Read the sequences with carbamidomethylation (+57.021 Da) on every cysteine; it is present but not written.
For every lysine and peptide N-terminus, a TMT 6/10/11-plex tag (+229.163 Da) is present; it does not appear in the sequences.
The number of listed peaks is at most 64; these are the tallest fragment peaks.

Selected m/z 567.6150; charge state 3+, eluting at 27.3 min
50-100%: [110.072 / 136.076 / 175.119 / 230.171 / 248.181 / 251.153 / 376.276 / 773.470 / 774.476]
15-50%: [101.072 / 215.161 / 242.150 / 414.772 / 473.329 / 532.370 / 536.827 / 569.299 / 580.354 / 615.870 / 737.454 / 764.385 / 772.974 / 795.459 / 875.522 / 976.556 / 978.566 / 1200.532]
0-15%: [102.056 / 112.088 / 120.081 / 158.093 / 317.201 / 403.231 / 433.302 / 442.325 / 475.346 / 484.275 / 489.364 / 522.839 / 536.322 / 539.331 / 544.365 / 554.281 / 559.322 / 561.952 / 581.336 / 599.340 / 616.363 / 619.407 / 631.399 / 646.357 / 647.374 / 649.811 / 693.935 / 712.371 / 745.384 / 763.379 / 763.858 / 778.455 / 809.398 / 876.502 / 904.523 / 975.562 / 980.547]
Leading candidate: RDPMYNEYLDR (good)
PTMs: only the fixed ones | Formula: C71[13C]4H114N19[15N]O23S | Calculated monoisotopic mass: 1699.8191 Da | Matched intensity: 31% | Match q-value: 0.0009 | Measured neutral mass: 1699.823 Da | Order not shown by the fragments: R1-D2, P3-Y8, L9-D10
Marked peaks:
- y(1), 175.119
- y(3), 403.231
- y(9), 1200.532
- b(2)²⁺, 251.153
- b(8)²⁺, 649.811
- b(10)²⁺, 763.858
- y(1)-NH3, 158.093
- b(2)-NH3, 484.275
- b(2)-H2O²⁺, 242.150
- b(3)-NH3, 581.336
- b(4)-NH3, 712.371
- immonium E, 102.056
- immonium R-NH3, 112.088
- immonium Y, 136.076
- whole tag, 230.171

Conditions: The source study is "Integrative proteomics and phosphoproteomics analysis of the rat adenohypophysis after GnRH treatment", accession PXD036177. Taxon: Rattus norvegicus. The sample: material: adenohypophysis; multiplexed conditions: negative control and GnRH (gonadorelin) treated. For digestion, trypsin was used. For these measurements the instrument was Q Exactive HF and fragmentation was done by HCD.